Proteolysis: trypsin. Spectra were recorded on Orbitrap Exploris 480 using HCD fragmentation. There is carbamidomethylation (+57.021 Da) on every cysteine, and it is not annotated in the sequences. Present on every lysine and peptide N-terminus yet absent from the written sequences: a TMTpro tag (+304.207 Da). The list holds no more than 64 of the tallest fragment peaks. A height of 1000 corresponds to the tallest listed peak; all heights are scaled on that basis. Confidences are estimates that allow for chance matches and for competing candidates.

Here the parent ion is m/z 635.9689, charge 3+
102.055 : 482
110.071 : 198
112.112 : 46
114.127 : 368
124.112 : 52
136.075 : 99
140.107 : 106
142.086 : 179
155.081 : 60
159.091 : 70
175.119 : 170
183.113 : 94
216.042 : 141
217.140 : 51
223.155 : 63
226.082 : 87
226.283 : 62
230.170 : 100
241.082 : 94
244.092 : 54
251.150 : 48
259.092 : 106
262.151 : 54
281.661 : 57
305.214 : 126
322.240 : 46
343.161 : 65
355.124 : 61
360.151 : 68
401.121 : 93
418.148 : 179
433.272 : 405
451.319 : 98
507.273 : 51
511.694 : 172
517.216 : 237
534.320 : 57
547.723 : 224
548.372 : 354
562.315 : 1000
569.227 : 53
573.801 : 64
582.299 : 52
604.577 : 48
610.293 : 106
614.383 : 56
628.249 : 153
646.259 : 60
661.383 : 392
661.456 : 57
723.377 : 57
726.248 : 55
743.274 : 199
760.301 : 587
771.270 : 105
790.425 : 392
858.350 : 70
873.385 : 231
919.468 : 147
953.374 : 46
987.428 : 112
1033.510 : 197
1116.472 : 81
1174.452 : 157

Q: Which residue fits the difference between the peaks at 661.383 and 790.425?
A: The spacing comes out at 129.042. That corresponds to glutamate (E), residue mass 129.043.

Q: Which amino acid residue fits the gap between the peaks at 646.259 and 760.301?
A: Gap 114.042: asparagine (N), residue mass 114.043.

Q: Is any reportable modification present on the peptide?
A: Yes. Modification(s): phosphorylation on Y11.

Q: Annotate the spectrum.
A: 175.119 (y1), 418.148 (y2), 517.216 (y3), 646.259 (y4), 760.301 (y5), 873.385 (y6), 987.428 (y7), 1116.472 (y8), 433.272 (b1), 562.315 (b2), 661.383 (b3), 790.425 (b4), 919.468 (b5), 1033.510 (b6), 401.121 (y2-NH3), 628.249 (y4-H2O), 743.274 (y5-NH3), 534.320 (a2), 226.082 (int. EN-H2O), 241.082 (int. EE-H2O), 244.092 (int. EN), 259.092 (int. EE), 343.161 (int. NEV), 102.055 (immonium E), 136.075 (immonium Y), 216.042 (immonium Y(ph)), 305.214 (intact tag)

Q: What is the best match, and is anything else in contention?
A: QEVEENLNEVY(ph)R
Conf.: 99%

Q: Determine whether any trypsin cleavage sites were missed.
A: None.

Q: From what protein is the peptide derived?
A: Integrin beta-4 (ITGB4, P16144), residues 845 to 856.

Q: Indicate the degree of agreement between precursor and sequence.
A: Using the theoretical m/z of 635.9687, one obtains an error of +0.4 ppm.

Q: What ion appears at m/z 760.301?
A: The peak at m/z 760.301 comes from y5, that is, the last 5 residues (NEVYR), charge 1+.